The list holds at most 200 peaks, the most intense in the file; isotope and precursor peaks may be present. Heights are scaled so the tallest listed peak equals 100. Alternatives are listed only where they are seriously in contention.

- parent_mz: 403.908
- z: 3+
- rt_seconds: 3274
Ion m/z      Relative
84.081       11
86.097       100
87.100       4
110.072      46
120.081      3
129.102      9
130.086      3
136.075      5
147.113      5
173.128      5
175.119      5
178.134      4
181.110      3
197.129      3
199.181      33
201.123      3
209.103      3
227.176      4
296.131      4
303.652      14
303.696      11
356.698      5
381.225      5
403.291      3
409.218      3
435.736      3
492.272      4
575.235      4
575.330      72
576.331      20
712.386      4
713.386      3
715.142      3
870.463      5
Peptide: LLLSAHPVFGR - very high
Molecular formula: C57H92N16O13; Monoisotopic mass: 1208.7030 Da; Explained intensity: 80%; Bond coverage: 5 of 10; Source protein: Rqc2 homolog RqcH (rqcH, A0AAX1K3R5); Location: 48-58; Organism: Streptococcus mutans
Matched peaks: Imm-L/I = 86.097; Imm-L/I 13C = 87.100; Imm-H = 110.072; Imm-F = 120.081; internal LS-CO = 173.128; y1 = 175.119; internal AH-CO = 181.110; internal PV = 197.129; a2 = 199.181; internal LS = 201.123; internal AH = 209.103; b2 = 227.176; y6++ = 356.698; internal LSAH = 409.218; y8++ = 435.736; y9++ = 492.272; y5 = 575.330; y5 13C = 576.331; y6 = 712.386; y6 13C = 713.386; y8 = 870.463

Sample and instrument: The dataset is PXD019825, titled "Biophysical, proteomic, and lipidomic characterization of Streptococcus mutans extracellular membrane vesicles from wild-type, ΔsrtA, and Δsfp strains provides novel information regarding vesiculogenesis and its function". organism=Streptococcus mutans serotype C. Conditions of this sample: material: cytoplasmic membrane; medium: Terleckyj defined medium; genotype: wild type. Protease for the digest: trypsin. The data come from Q Exactive HF.